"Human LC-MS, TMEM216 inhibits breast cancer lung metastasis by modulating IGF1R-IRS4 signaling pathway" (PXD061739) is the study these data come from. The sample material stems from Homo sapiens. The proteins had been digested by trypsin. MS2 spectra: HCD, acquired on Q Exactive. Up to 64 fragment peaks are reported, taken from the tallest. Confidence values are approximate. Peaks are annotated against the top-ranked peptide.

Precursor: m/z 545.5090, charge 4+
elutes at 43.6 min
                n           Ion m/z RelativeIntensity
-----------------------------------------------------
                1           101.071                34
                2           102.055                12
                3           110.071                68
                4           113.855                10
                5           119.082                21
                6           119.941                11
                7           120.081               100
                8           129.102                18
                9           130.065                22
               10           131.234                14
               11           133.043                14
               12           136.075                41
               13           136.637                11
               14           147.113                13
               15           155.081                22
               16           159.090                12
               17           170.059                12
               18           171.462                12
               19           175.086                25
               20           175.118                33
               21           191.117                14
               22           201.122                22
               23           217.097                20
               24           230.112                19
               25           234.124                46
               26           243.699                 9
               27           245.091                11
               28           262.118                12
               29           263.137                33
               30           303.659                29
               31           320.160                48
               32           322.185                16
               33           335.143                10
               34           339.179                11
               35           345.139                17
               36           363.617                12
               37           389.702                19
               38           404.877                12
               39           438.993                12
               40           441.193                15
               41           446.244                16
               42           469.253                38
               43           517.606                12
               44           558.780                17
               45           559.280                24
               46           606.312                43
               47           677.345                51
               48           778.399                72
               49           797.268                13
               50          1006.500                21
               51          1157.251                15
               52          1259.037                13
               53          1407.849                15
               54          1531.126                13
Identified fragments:
mz,ion
175.118,y1 +R
322.185,y2 +F
469.253,y3 +F
606.312,y4 +H
303.659,y4 2+
677.345,y5 +A
339.179,y5 2+
778.399,y6 +T
389.702,y6 2+
446.244,y7 2+ +I
1006.500,y8 +D
262.118,b2 +NF
558.780,y9-H2O 2+
559.280,y9-NH3 2+
245.091,b2-NH3
234.124,a2
230.112,int(TQ)
345.139,int(TQD)
101.071,immonium Q
110.071,immonium H
120.081,immonium F
133.043,immonium C(cam)
Candidate sequences:
1. NFC[+57.0215]SHGGALTQDITAHFFR 0.99
Mods: carbamidomethylation on C3
Formula: C96H139N29O28S
Intensity explained: 57%
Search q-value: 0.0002
Residues the ladder does not order: N1-F2, C3-Q11